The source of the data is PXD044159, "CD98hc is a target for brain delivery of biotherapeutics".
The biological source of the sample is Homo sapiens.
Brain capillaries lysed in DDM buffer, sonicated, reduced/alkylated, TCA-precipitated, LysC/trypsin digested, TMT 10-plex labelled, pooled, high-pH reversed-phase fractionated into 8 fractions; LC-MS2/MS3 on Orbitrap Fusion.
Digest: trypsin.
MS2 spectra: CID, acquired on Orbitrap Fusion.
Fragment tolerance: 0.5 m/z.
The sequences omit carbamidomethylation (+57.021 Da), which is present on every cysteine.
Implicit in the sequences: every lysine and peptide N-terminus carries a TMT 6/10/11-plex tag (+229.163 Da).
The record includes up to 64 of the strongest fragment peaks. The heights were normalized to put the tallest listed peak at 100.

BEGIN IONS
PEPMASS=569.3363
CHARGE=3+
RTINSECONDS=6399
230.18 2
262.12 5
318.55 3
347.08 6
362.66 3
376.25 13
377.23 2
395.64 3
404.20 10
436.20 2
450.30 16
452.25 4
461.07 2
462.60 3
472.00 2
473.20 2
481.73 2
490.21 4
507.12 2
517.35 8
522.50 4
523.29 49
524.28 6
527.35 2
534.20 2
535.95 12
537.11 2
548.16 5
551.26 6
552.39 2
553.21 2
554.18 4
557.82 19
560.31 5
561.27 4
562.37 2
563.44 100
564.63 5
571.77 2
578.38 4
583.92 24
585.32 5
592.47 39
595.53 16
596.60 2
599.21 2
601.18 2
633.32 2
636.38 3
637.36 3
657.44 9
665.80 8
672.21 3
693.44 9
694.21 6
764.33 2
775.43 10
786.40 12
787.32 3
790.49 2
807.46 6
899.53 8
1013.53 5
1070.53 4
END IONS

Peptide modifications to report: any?
Yes, it is modified: oxidation on M10.

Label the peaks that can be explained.
376.25 [y1], 523.29 [y2], 262.12 [y2^2], 636.38 [y3], 693.44 [y4], 807.46 [y5], 404.20 [y5^2], 585.32 [b3], 786.40 [b5], 899.53 [b6], 450.30 [b6^2], 1013.53 [b7], 1070.53 [b8], 535.95 [b8^2], 592.47 [b9^2], 563.44 [precursor-H2O^3], 377.23 [y1 M+1], 524.28 [y2 M+1], 787.32 [b5 M+1]

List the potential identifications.
EILSNINGIM(+15.99)K
Chance of being right: 0.99

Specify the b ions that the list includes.
b3, b5, b6, b7, b8 and b9.